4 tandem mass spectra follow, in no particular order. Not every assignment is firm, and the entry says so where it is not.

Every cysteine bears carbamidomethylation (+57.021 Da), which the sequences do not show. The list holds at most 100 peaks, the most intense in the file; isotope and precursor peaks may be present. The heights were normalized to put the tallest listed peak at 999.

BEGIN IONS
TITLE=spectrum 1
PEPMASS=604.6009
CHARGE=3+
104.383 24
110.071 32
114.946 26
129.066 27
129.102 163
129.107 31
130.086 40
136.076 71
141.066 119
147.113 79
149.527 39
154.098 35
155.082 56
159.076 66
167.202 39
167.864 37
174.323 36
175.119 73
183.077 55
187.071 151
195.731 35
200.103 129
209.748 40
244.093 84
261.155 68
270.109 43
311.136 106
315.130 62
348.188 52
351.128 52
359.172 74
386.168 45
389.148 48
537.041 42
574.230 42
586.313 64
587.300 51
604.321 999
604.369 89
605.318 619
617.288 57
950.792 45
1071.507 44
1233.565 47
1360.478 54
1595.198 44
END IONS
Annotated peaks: no ion series assigned
Proposed peptide: not identified
Neutral mass: 1810.781 Da

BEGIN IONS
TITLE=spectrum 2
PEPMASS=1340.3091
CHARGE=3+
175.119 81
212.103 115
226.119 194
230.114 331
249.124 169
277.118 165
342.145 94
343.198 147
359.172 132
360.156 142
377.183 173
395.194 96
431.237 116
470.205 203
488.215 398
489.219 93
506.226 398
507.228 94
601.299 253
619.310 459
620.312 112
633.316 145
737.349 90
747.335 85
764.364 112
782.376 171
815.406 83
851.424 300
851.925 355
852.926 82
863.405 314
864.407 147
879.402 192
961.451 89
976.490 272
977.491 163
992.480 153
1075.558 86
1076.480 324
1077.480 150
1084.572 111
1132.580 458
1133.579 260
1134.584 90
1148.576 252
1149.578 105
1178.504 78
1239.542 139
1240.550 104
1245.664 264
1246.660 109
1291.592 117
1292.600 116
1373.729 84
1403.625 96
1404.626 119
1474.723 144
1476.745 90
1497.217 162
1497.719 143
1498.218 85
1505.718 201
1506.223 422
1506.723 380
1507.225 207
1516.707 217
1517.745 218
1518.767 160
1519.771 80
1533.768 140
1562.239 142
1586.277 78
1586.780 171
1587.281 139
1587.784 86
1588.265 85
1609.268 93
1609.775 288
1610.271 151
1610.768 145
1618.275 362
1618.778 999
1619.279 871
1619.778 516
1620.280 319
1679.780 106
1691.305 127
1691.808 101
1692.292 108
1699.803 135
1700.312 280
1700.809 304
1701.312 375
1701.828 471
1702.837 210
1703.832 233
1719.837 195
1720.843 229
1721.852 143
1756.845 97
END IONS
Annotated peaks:
ion	m/z
y(1)	175.12
int TQ-H2O	212.10
int PQ	226.12
int TQ	230.11
a(2)	249.12
b(2)	277.12
int TQI	343.20
int FTQ-H2O	359.17
b(3)-H2O	360.16
int FTQ	377.18
y(4)	431.24
b(4)-H2O	488.22
b(4)-H2O iso1	489.22
b(4)	506.23
b(4) iso1	507.23
b(5)-H2O	601.30
b(5)	619.31
b(5) iso1	620.31
y(6)	633.32
b(6)-H2O	764.36
b(6)	782.38
y(16)-H2O^2	851.42
y(16)-NH3^2	851.93
y(8)	863.41
y(8) iso1	864.41
y(9)	976.49
y(9) iso1	977.49
y(10)	1075.56
y(11)	1132.58
y(11) iso1	1133.58
y(11) iso2	1134.58
y(12)	1245.66
y(12) iso1	1246.66
y(13)	1373.73
y(27)-NH3^2	1497.22
y(27)-NH3^2 iso1	1497.72
y(27)-NH3^2 iso2	1498.22
y(27)^2	1505.72
y(27)^2 iso1	1506.22
y(27)^2 iso2	1506.72
y(27)^2 iso3	1507.23
y(29)-H2O^2	1609.27
y(29)-NH3^2	1609.78
y(29)-NH3^2 iso1	1610.27
y(29)-NH3^2 iso2	1610.77
y(29)^2	1618.28
y(29)^2 iso1	1618.78
y(29)^2 iso2	1619.28
y(29)^2 iso3	1619.78
y(30)-NH3^2	1691.31
y(30)-NH3^2 iso1	1691.81
y(30)-NH3^2 iso2	1692.29
y(30)^2	1699.80
y(30)^2 iso1	1700.31
y(30)^2 iso2	1700.81
y(30)^2 iso3	1701.31
y(16)	1719.84
y(16) iso1	1720.84
y(16) iso2	1721.85
Proposed peptide: EFTQIYPQPSWVEHDPTEIW(+15.99)GSQLGVITEAMANAR with an M+2 precursor, probability 80% / EFTQIYPQPSW(+15.99)VEHDPTEIWGSQLGVITEAMANAR with an M+2 precursor, probability 10%
Neutral mass: 4017.905 Da (M+2 peak)

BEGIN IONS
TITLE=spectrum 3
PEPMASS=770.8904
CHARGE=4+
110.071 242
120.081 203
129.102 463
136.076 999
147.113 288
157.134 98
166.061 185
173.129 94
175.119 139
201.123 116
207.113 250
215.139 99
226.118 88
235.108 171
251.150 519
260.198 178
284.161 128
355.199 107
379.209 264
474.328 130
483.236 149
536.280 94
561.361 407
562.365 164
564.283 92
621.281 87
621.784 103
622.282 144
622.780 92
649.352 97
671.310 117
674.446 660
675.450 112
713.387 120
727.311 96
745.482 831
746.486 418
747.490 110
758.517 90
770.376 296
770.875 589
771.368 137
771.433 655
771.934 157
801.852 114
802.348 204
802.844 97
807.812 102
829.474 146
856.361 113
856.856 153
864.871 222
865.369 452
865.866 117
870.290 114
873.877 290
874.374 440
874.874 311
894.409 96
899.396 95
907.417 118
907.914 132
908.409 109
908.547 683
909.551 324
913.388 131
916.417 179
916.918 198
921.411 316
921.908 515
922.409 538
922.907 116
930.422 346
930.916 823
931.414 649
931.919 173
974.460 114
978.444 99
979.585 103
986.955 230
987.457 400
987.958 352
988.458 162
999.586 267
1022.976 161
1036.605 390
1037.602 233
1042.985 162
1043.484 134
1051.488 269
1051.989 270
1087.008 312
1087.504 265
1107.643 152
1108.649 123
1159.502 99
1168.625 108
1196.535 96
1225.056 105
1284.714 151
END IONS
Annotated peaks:
ion	m/z
H immonium	110.07
y(1)-H2O	129.10
Y immonium	136.08
y(1)	147.11
int SL-CO	173.13
int SL	201.12
int AY-CO	207.11
int TL	215.14
int AY	235.11
b(2)	251.15
y(2)	260.20
b(3)	379.21
y(4)	474.33
y(5)	561.36
y(5) iso1	562.37
y(6)	674.45
y(6) iso1	675.45
y(7)	745.48
y(7) iso1	746.49
y(7) iso2	747.49
b(14)^2	802.35
b(14)^2 iso1	802.84
b(16)-H2O^2	865.37
b(16)-H2O^2 iso1	865.87
b(16)^2	874.37
b(16)^2 iso1	874.87
y(8)	908.55
y(8) iso1	909.55
b(17)-H2O^2	921.91
b(17)-H2O^2 iso1	922.41
b(17)-H2O^2 iso2	922.91
b(17)^2	930.92
b(17)^2 iso1	931.41
b(17)^2 iso2	931.92
b(18)-H2O^2	978.44
y(9)	979.59
b(18)^2	987.46
b(18)^2 iso1	987.96
b(18)^2 iso2	988.46
b(19)^2	1022.98
y(10)	1036.61
y(10) iso1	1037.60
b(20)-NH3^2	1042.99
b(20)-NH3^2 iso1	1043.48
b(20)^2	1051.49
b(20)^2 iso1	1051.99
b(21)^2	1087.01
b(21)^2 iso1	1087.50
y(11)	1107.64
y(11) iso1	1108.65
Proposed peptide: IHQNN(+0.98)GLDTENNHN(+0.98)GSLLAGAYAISTLIK, probability 30% / IHQN(+0.98)N(+0.98)GLDTENNHNGSLLAGAYAISTLIK, probability 25% / IHQNN(+0.98)GLDTEN(+0.98)NHNGSLLAGAYAISTLIK, probability 5% / IHQNN(+0.98)GLDTENN(+0.98)HNGSLLAGAYAISTLIK, probability 5%
Neutral mass: 3079.532 Da

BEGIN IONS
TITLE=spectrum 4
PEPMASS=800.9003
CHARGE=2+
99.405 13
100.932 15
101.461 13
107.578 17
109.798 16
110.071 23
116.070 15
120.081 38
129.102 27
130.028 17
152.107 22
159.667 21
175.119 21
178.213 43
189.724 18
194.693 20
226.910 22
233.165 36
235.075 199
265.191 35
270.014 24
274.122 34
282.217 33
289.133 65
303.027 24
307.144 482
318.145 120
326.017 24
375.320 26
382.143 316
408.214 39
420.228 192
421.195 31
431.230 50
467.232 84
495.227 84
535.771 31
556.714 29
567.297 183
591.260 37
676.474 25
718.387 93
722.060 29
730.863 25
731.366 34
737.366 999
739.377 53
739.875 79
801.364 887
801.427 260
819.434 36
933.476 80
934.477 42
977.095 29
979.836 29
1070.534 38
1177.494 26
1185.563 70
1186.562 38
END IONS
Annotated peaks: no ion series assigned
Proposed peptide: no reliable match
Neutral mass: 1599.786 Da

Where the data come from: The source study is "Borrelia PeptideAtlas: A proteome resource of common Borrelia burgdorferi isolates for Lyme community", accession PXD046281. This one is from Borreliella burgdorferi.